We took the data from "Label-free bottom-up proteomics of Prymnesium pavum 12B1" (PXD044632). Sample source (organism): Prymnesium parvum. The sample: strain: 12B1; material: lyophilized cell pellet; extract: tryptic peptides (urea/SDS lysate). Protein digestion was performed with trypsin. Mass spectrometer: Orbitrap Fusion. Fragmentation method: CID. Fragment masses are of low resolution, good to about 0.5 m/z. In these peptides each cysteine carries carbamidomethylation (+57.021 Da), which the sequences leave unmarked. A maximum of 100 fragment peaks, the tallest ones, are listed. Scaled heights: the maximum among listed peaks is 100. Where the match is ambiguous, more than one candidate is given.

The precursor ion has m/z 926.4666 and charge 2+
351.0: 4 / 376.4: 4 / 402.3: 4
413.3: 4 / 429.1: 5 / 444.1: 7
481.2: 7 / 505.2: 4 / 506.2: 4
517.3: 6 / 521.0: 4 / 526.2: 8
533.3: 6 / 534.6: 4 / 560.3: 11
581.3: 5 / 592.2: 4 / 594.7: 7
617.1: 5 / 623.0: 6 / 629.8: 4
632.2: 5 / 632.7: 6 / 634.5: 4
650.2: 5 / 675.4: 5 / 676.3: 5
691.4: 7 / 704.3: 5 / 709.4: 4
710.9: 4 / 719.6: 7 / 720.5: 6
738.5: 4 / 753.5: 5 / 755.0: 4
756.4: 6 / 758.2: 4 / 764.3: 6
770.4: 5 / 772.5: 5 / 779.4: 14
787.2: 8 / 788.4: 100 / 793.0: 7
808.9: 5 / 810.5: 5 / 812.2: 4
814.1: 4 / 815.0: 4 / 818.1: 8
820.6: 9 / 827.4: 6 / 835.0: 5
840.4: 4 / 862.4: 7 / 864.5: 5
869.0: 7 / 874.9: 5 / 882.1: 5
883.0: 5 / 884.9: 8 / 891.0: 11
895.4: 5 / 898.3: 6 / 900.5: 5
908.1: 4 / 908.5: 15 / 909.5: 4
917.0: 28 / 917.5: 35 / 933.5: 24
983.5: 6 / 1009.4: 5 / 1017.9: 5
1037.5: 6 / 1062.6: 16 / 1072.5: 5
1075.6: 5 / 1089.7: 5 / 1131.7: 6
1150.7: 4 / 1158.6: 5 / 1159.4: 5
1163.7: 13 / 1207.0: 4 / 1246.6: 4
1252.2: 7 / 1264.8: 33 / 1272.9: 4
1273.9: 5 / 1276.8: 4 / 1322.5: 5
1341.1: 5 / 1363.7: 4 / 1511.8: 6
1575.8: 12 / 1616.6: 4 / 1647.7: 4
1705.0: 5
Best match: YLPDVTTELTSDDKVR
Conf.: 0.99
Runners-up: n/a
Calculated monoisotopic mass: 1850.9262 Da; Precursor mass error: -4.1 ppm; Share of listed intensity explained: 37%; Bond coverage: 9 of 15; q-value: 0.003; Source protein: 2-oxoglutarate dehydrogenase, mitochondrial (AB1Y20_005154, A0AB34J521); Residues: 984-999; Order taken from the database: Y1-L2, P3-V5, S11-D12, K14-R16
Peak annotations: 402.3 is y3, 517.3 is y4, 719.6 is y6, 820.6 is y7, 933.5 is y8, 1062.6 is y9, 1163.7 is y10, 1264.8 is y11, 1575.8 is y14, 788.4 is y14(2+), 779.4 is y14-H2O(2+), 772.5 is b7-H2O, 560.3 is a5, 917.5 is precursor-H2O(2+)